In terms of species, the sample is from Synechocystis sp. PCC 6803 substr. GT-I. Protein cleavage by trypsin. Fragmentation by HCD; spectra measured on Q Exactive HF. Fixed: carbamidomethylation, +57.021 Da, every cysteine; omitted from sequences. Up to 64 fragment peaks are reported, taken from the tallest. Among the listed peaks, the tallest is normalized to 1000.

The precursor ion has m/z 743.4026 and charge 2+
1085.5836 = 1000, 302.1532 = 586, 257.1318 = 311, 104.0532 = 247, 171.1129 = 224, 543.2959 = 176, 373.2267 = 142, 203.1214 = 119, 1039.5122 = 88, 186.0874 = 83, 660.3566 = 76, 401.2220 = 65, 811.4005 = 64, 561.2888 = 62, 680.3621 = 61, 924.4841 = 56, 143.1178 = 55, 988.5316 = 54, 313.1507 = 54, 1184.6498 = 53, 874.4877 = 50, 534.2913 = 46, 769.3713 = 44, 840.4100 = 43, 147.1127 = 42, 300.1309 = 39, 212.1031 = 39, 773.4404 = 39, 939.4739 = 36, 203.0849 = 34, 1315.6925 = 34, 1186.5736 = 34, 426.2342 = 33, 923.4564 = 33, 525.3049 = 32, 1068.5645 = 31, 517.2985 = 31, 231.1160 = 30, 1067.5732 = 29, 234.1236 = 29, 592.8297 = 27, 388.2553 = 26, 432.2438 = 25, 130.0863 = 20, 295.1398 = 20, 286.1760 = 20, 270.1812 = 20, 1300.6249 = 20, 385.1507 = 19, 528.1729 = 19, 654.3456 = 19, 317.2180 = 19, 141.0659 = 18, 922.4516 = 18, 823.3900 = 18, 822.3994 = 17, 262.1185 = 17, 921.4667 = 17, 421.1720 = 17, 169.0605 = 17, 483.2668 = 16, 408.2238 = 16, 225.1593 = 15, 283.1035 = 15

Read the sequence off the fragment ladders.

Precursor neutral mass is 1484.791 Da (m/z 743.4026, charge state 2+).

In the y series, reading runs from the C-terminus and begins at water plus a proton (19.018):
y1 147.1127: +128.0949 = K
y3 317.2180: +170.1053 = a gap, perhaps A + V, or G + L/I
y4 432.2438: +115.0258 = D
y5 561.2888: +129.0450 = E
y6 660.3566: +99.0678 = V
y7 773.4404: +113.0838 = L/I
y8 874.4877: +101.0473 = T
y9 988.5316: +114.0439 = N
y10 1085.5836: +97.0520 = P
y11 1184.6498: +99.0662 = V
y12 1315.6925: +131.0427 = M
From: last y ion; to: whole peptide (MH+); difference: 170.11 = a gap, perhaps A + V, or G + L/I

Series: b; read from: N-terminus; start: a proton (1.007):
b2 171.1129: +170.1056 = a gap, perhaps A + V, or G + L/I
b3 302.1532: +131.0403 = M
b4 401.2220: +99.0688 = V

Reading, N- to C-terminus: <170.1056>MVPNTLVED<170.1053>K (unresolved stretches are given as masses). Leu and Ile weigh the same, so both are written L.

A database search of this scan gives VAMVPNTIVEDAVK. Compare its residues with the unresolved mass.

170.1056: VA, 170.106 by calculation
170.1053: AV, 170.106 by calculation
Its calculated mass is 1484.791 Da, and the precursor gives 1484.791.

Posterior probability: 0.99
Labelled peaks: 104.05 Imm-M | 130.09 y1-NH3 | 143.12 a2 | 147.11 y1 | 171.11 b2 | 203.08 int. AM | 203.12 int. MV-CO | 212.10 int. PN | 231.12 int. MV | 295.14 int. PNT-H2O | 302.15 b3 | 313.15 int. PNT | 317.22 y3 | 373.23 a4 | 401.22 b4 | 426.23 int. PNTI | 432.24 y4 | 525.30 int. PNTIV | 534.29 y10-H2O^2+ | 543.30 y10^2+ | 561.29 y5 | 592.83 y11^2+ | 654.35 int. PNTIVE | 660.36 y6 | 773.44 y7 | 874.49 y8 | 988.53 y9 | 1067.57 y10-H2O | 1068.56 y10-NH3 | 1085.58 y10 | 1184.65 y11 | 1315.69 y12
Further peaks fit a co-eluting peptide: ANNFDLMYEQIK, 2+, precursor 743.36. Ions: 186.09 b2 | 300.13 b3 | 388.26 y3 | 517.30 y4 | 680.36 y5 | 811.40 y6 | 924.48 y7 | 1039.51 y8 | 1186.57 y9 | 1300.62 y10